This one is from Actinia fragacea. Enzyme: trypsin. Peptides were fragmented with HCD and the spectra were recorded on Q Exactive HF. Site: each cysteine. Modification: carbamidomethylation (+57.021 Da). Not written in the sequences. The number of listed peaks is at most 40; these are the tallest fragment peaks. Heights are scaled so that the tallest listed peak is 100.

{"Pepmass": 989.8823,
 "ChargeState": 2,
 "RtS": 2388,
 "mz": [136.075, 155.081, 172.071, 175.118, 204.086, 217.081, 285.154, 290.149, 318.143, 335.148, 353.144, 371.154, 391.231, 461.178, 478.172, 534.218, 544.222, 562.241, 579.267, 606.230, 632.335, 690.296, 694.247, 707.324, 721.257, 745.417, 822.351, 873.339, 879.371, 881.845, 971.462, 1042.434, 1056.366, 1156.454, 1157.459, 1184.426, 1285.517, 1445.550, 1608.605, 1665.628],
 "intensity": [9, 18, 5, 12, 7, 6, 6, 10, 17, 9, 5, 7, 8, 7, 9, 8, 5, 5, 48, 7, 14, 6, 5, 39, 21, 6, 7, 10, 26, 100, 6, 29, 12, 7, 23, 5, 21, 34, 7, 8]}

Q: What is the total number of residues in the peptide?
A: Its length is 16 residues.

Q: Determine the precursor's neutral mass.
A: Take the m/z, subtract 1.00728, multiply what remains by 2, and you get 1977.750 Da.

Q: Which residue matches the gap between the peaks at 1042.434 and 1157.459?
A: Delta = 115.025; match: aspartate (D) (residue mass 115.027).

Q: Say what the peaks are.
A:
y1 175.12
y2 335.15
y4 579.27
y5 707.32
y6 822.35
y7 879.37
y8 1042.43
y9 1157.46
y10 1285.52
y11 1445.55
y12 1608.61
y13 1665.63
y14^2+ 881.85
b2 217.08
b4 371.15
b5 534.22
b6 694.25
y4-17 562.24
y5-17 690.30
y14-17^2+ 873.34
b4-18 353.14
internal-PG 155.08
internal-PGY 318.14
internal-PGYC 478.17
internal-PGYCQ 606.23
internal-PGYCQD 721.26
Y immonium 136.08

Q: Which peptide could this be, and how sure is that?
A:
1. TDPGYCQDYGDQPFCR, almost certain